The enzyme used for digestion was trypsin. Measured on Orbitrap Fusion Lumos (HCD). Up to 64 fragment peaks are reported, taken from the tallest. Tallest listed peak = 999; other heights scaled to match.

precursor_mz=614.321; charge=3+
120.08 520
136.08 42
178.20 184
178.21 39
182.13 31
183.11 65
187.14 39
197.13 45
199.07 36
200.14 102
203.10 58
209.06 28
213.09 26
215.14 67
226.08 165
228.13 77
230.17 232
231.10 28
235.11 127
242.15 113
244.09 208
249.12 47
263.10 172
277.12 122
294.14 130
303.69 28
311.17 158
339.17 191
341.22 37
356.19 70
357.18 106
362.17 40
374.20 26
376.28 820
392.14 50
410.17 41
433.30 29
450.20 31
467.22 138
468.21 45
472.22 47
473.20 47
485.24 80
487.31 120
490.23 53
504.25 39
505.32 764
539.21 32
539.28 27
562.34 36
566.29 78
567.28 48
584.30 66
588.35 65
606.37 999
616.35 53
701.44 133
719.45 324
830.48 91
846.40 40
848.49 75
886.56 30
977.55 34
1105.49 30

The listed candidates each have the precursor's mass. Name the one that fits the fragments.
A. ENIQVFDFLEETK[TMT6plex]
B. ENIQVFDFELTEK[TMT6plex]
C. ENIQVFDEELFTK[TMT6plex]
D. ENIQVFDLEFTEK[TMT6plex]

B, ENIQVFDFELTEK[TMT6plex]. Tally of matched b and y ions: 9 for A, 11 for B, 6 for C and 9 for D.

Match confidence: 0.99
Identified fragments: Imm-F 120.08, int. LT-CO 187.14, int. LT-H2O 197.13, int. NI-CO 200.14, int. TE-CO 203.10, int. TE-H2O 213.09, int. LT 215.14, b2-H2O+ 226.08, int. NI 228.13, intact tag 230.17, int. TE 231.10, int. FD-CO 235.11, int. IQ 242.15, b2+ 244.09, int. FE-CO 249.12, int. FD 263.10, int. FE 277.12, y3++ 303.69, b3-H2O+ 339.17, int. IQV 341.22, int. NIQ 356.19, b3+ 357.18, int. VFD 362.17, y1+ 376.28, int. DFE 392.14, int. FDF 410.17, b4-H2O+ 467.22, b4-NH3+ 468.21, b4+ 485.24, y2-H2O+ 487.31, int. QVFD 490.23, y2+ 505.32, int. FDFE 539.21, b5-H2O+ 566.29, b5-NH3+ 567.28, b5+ 584.30, y3-H2O+ 588.35, y3+ 606.37, y4-H2O+ 701.44, y4+ 719.45, y5-H2O+ 830.48, b7+ 846.40, y5+ 848.49, y6-H2O+ 977.55, b9-NH3+ 1105.49